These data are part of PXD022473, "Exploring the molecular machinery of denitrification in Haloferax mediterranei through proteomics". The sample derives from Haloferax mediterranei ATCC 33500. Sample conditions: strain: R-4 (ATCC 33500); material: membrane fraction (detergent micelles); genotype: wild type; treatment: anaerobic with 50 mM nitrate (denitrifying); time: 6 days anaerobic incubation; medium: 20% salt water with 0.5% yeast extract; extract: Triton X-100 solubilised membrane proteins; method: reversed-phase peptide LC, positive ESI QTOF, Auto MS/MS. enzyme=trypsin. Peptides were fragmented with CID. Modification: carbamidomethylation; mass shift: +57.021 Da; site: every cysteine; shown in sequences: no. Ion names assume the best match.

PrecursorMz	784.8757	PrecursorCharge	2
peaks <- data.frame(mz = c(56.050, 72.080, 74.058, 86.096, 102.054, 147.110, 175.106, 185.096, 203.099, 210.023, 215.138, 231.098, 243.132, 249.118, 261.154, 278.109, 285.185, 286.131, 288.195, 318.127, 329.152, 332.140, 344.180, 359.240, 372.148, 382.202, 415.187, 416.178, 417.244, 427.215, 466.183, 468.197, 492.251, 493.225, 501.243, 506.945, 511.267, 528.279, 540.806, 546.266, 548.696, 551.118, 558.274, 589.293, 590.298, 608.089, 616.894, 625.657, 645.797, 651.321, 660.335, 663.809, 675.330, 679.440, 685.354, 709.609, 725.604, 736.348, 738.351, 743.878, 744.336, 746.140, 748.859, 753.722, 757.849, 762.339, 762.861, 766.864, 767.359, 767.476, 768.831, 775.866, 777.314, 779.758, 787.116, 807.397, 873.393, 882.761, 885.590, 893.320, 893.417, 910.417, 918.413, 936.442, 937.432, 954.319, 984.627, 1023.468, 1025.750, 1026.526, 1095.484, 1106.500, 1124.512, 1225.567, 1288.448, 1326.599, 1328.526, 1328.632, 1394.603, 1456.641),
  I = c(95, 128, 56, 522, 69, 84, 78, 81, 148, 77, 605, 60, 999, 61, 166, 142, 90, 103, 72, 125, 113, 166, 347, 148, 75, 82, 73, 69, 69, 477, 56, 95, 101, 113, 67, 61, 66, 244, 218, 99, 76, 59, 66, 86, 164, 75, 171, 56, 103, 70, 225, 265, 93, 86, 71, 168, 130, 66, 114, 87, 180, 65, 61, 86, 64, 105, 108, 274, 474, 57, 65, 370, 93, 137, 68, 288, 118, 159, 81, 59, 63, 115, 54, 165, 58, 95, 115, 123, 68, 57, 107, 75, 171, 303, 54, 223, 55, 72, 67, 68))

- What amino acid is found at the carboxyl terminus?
  Residue: arginine (R).

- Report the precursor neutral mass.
  1567.737 Da; that is (m/z − 1.00728) times 2.

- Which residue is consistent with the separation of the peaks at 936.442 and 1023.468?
  That is a gap of 87.026, so it matches serine (S) (residue mass 87.032).

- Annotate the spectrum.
  86.096 = immonium L/I; 102.054 = immonium E; 215.138 = a2+; 231.098 = int. ET; 243.132 = b2+; 318.127 = int. TSE; 344.180 = b3+; 359.240 = y3+; 427.215 = b4-H2O+; 546.266 = b5+; 589.293 = y5+; 660.335 = y6+; 663.809 = y12++; 744.336 = b7-H2O+; 762.339 = b7+; 775.866 = precursor-H2O++; 807.397 = y7+; 918.413 = y8-H2O+; 936.442 = y8+; 1023.468 = y9+; 1095.484 = b10+; 1106.500 = y10-H2O+; 1124.512 = y10+; 1225.567 = y11+; 1326.599 = y12+

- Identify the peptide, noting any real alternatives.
  IETTTSEFADDALR (very high, 99%)